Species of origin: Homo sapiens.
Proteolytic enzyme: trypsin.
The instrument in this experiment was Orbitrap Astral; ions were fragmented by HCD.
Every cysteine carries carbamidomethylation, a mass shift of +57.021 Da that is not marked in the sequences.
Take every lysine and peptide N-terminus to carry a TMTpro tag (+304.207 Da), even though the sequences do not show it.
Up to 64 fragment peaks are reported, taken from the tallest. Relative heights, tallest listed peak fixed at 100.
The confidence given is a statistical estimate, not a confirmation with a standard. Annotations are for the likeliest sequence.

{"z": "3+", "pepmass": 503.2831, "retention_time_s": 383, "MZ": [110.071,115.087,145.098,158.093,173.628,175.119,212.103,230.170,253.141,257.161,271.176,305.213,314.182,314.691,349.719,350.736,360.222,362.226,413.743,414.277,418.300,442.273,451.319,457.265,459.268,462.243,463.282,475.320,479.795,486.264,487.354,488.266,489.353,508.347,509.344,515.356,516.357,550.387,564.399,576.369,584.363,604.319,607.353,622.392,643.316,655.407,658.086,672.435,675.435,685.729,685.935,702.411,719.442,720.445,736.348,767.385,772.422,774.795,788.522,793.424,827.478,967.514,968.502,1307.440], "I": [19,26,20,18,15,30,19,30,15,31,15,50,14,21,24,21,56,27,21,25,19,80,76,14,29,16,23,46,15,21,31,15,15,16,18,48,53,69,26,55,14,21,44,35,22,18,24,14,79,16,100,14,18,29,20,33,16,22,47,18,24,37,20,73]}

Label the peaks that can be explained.
175.119 = y1 +R, 607.353 = y5, 767.385 = y6 +C, 967.514 = y8 +SL, 442.273 = b1 +H, 271.176 = b2^2 +V, 314.691 = b3^2 +S, 158.093 = y1-NH3, 362.226 = b4-H2O^2, 414.277 = a1, 110.071 = immonium H, 305.213 = whole tag

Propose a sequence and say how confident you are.
HVSLCIFTAR
Conf.: 0.99

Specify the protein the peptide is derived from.
DNA dC->dU-editing enzyme APOBEC-3G (APOBEC3G, Q9HC16), residues 304 to 313.

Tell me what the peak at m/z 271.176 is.
You are looking at b2^2 at m/z 271.176, which corresponds to the first 2 residues (HV), charge 2+.

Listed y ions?
y1, y5, y6 and y8.